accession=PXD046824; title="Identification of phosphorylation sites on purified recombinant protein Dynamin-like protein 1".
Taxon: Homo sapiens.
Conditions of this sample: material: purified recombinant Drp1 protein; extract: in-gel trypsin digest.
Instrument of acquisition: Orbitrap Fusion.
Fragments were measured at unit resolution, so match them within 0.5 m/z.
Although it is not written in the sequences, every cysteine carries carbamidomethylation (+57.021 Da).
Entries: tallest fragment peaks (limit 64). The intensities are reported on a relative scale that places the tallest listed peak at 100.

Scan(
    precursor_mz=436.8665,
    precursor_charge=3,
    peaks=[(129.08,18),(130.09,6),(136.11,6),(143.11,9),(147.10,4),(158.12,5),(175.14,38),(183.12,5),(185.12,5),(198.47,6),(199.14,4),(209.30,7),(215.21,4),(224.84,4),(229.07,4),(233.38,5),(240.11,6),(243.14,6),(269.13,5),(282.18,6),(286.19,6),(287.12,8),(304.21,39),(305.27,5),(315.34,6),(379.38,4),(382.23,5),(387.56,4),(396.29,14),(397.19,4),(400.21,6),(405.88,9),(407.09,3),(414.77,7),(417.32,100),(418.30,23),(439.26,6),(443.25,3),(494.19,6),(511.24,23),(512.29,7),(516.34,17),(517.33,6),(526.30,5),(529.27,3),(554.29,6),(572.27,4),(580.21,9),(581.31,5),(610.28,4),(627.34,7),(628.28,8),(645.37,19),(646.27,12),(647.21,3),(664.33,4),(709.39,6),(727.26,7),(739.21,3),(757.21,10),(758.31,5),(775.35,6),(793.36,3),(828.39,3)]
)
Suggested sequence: no peptide assigned
Measured neutral mass: 1307.578 Da